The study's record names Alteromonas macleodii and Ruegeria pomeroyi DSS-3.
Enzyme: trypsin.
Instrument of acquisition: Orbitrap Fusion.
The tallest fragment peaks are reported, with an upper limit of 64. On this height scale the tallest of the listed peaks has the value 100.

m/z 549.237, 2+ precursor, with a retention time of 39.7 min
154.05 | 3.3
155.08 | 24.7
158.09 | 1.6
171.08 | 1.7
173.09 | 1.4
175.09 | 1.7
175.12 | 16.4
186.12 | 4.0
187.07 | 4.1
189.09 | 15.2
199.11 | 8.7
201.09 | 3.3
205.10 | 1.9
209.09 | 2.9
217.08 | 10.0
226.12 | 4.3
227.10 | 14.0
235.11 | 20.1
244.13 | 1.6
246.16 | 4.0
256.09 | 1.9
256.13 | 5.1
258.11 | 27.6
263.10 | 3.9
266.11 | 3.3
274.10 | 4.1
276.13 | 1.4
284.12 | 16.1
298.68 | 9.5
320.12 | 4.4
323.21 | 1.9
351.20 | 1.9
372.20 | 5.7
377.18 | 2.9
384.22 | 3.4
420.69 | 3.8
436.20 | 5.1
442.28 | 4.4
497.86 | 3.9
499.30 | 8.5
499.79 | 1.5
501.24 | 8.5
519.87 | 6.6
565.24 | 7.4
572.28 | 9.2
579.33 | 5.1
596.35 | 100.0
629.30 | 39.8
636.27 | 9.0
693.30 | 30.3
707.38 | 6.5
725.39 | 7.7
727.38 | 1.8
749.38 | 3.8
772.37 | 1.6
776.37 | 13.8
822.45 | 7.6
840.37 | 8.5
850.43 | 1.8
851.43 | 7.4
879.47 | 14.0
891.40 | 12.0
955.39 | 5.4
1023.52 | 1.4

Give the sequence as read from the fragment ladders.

Precursor m/z 549.237, charge 2+, neutral mass 1096.459 Da.

y series (read from the C-terminus; start 19.018, water plus a proton):
y1 175.12: +156.10 = R
y3 436.20: +261.08 = possibly C(+57.02) + T, or M(+15.99) + N (order not shown)
y4 565.24: +129.04 = E
y5 636.27: +71.03 = A
y6 693.30: +57.03 = G
y7 840.37: +147.07 = F
y8 955.39: +115.02 = D
The gap from the last y ion to the whole peptide (MH+) is 142.08, which corresponds to maybe A + A

Sequence with mass gaps: (142.08 Da)DFGAE(261.08 Da)R.

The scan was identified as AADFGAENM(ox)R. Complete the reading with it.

Gap 142.08 -> AA (142.074)
Gap 261.08 -> NM(ox) (261.078)
Calculated mass 1096.461 Da; observed 1096.459 Da.

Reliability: 99%
Fragment ions:
- 158.09: y1-17
- 175.12: y1
- 258.11: b3
- 276.13: int. FGA
- 320.12: int. DFG
- 372.20: y3-64
- 420.69: y7^2
- 436.20: y3
- 501.24: y4-64
- 565.24: y4
- 572.28: y5-64
- 629.30: y6-64
- 636.27: y5
- 693.30: y6
- 776.37: y7-64
- 840.37: y7
- 891.40: y8-64
- 955.39: y8
Likely also present: SEGPEPGPVAR/2 at m/z 548.27, with b2 217.08, y2 246.16, b3 274.10, y4 442.28, y5 499.30, y6 596.35, y7 725.39, y8 822.45, y9 879.47